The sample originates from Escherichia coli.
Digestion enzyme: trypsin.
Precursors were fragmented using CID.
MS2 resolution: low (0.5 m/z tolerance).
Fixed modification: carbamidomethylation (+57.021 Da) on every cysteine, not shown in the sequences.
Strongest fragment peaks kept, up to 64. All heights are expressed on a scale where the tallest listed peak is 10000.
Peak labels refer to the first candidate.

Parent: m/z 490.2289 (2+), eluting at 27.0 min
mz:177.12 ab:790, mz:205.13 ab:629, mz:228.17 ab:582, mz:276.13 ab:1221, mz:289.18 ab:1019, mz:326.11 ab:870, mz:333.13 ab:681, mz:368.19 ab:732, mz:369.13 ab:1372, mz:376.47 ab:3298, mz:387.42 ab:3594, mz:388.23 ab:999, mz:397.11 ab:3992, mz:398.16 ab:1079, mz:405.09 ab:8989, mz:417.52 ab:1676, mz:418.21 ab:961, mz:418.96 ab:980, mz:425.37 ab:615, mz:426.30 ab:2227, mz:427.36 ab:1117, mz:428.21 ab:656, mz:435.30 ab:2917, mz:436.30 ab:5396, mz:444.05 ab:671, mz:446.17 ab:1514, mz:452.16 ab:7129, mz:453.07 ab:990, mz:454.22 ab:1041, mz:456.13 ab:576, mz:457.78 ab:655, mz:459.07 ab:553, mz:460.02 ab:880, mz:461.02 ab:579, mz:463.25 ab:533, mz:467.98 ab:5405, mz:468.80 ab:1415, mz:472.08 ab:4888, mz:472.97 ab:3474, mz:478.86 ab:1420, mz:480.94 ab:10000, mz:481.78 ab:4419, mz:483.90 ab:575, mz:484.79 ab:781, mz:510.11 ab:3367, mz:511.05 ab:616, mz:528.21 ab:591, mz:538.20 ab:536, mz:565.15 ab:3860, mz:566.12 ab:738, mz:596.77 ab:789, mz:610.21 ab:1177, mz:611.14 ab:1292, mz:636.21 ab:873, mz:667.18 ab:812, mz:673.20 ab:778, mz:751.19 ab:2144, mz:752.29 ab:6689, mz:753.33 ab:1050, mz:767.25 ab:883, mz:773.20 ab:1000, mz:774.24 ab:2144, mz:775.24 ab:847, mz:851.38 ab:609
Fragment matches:
289.18 → y2
326.11 → b3-H2O
376.47 → y6^2
397.11 → b4-H2O
398.16 → b4-H2O 13C
452.16 → y3
453.07 → y3 13C
480.94 → parent-H2O^2
510.11 → b5-H2O
511.05 → b5-H2O 13C
528.21 → b5
565.15 → y4
566.12 → y4 13C
636.21 → y5
673.20 → b6-H2O
751.19 → y6
Interpretation: EVDAIM(diox)NR
Assignment confidence: probable, 90%
Modified residues: dioxidation on M6
Monoisotopic mass: 978.4440 Da
Precursor error: -0.8 ppm
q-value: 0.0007
From protein: Transcription termination/antitermination protein NusG (nusG, P0AFG1)
Protein's organism: Escherichia coli
Precursor neutral mass: 978.443 Da
Order taken from the database: E1-V2, N7-R8